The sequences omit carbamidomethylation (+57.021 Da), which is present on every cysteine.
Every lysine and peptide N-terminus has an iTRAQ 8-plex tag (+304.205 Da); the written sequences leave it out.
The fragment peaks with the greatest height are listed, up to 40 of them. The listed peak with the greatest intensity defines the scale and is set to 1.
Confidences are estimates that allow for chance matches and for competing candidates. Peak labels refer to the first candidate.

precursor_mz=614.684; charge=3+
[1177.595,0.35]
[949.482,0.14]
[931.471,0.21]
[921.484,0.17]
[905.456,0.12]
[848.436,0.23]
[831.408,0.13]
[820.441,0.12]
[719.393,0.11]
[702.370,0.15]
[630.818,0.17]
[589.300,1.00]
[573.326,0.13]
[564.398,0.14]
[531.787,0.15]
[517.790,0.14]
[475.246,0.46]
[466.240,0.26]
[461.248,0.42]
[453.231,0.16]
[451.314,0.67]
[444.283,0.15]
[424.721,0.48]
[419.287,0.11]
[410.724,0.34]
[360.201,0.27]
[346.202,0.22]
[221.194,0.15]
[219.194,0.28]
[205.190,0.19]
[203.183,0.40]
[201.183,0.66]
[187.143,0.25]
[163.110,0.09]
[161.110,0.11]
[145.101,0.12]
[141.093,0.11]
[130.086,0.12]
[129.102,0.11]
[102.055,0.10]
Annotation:
ion	m/z
y1	451.314
y2	564.398
y9^3+	461.248
b3	719.393
b3^2+	360.201
b4	848.436
b4^2+	424.721
b5	949.482
b5^2+	475.246
b6^2+	531.787
b7	1177.595
b7^2+	589.300
b2-17	573.326
b3-17	702.370
b4-17	831.408
b5-18	931.471
b5-18^2+	466.240
b8-18^2+	630.818
a4	820.441
a5	921.484
immonium E	102.055
Ranking:
1) REEETLDTIK [0.99]
Modifications: only the fixed ones
Elemental formula: C65[13C]14H136N20[15N]2O27
Calculated monoisotopic mass: 1841.0356 Da
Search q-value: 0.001
Residues whose order the peaks leave open: none

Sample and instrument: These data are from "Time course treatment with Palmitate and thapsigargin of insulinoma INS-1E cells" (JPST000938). Sample source (organism): Rattus rattus. Conditions of this sample: material: INS-1E insulinoma cells; strain: INS-1E. The protease used was trypsin. Spectra from LTQ Orbitrap Velos, fragmentation method HCD.